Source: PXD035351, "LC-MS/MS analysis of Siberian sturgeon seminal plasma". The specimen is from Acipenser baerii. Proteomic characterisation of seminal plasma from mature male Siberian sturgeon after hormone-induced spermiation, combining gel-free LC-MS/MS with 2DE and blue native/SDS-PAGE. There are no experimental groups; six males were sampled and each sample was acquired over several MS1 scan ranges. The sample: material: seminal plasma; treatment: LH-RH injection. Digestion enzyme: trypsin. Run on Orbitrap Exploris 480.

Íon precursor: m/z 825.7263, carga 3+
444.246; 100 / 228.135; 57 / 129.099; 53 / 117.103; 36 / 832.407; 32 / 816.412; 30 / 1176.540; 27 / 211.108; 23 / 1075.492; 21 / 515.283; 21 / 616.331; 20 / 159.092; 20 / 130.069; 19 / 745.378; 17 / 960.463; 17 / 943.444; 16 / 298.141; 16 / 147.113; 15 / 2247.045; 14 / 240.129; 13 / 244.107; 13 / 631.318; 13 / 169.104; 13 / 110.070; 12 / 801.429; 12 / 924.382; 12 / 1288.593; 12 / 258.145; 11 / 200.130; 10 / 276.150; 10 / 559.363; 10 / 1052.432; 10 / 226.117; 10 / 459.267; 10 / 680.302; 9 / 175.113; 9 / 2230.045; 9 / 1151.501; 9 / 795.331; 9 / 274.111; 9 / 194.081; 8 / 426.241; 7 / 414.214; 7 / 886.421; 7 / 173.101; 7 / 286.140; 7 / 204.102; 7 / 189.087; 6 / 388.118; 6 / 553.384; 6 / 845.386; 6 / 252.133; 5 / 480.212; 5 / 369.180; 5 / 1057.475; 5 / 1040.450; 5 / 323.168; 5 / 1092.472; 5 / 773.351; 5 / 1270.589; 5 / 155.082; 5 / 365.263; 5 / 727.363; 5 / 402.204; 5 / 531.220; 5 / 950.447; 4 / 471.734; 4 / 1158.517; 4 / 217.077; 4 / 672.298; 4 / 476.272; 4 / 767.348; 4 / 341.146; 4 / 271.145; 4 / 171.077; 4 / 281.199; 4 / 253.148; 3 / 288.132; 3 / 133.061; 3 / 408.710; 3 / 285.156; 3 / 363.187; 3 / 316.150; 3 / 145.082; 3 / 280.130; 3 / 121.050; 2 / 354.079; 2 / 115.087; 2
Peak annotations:
147.113 y1 +K
444.246 y4 +PAE
515.283 y5 +A
258.145 y5++
616.331 y6 +T
745.378 y7 +E
832.407 y8 +S
960.463 y9 +Q
1075.492 y10 +D
1176.540 y11 +T
228.135 b2 +VQ
414.214 b3 +W
130.069 y2-NH3++
727.363 y7-H2O
943.444 y9-NH3
471.734 y9-H2O++
1057.475 y10-H2O
2230.045 y20-H2O
211.108 b2-NH3
280.130 int PAE-H2O
288.132 int WT
298.141 int PAE
369.180 int APAE
531.220 int WTNE
159.092 immonium W
Sequence: VQWTNEKGENLTDQSETAPAEK
Match probability: 99%
Alternative assignments: none in contention
Molecular formula: C104H163N29O41; Theoretical neutral mass: 2474.1561 Da; Error: +0.4 ppm; Explained intensity: 48%; Bonds covered: 11 of 21; Source protein: Butyrophilin-like protein 1 (Btnl1, A0AAD8CR88); Protein positions: 65-86; Neutral mass: 2474.157 Da; Residues whose order the peaks leave open: V1-Q2, T4-L11, P19-E21